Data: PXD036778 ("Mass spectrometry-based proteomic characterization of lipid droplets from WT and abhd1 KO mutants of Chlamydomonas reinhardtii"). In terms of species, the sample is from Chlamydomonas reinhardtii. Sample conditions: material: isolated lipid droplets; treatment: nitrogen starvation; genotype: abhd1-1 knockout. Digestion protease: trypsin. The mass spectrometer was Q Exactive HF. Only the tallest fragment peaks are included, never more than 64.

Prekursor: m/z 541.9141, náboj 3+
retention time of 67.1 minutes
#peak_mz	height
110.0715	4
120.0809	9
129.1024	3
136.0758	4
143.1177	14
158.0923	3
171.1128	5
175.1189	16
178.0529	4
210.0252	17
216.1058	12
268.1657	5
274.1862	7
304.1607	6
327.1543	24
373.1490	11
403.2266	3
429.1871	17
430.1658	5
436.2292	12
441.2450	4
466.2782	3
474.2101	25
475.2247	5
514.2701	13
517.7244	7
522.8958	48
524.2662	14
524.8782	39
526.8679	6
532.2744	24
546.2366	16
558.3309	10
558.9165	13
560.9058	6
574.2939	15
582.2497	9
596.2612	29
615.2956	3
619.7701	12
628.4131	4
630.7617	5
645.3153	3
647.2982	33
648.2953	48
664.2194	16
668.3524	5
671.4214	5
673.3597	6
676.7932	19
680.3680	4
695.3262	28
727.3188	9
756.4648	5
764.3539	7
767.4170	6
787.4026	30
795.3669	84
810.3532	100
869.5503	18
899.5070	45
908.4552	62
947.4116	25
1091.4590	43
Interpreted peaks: 175.1189 -> y1, 436.2292 -> y4, 596.2612 -> y5, 695.3262 -> y6, 810.3532 -> y7, 947.4116 -> y8, 474.2101 -> y8++, 517.7244 -> y9++, 1091.4590 -> y10, 546.2366 -> y10++, 619.7701 -> y11++, 676.7932 -> y13++, 727.3188 -> y14++, 171.1128 -> b2, 158.0923 -> y1-NH3, 143.1177 -> a2, 429.1871 -> internal FGSH, 110.0715 -> imm. H, 120.0809 -> imm. F
Leading candidate: GLTGGFGSHS(+27.99)VC(+57.02)GGFR [0.90]
Modified residues: formylation on S10 and carbamidomethylation on C12; Calculated mass: 1622.7260 Da; Error: -3.4 ppm; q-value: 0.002; Neutral mass: 1622.720 Da; Order not shown by the fragments: G1-L2, G13-F15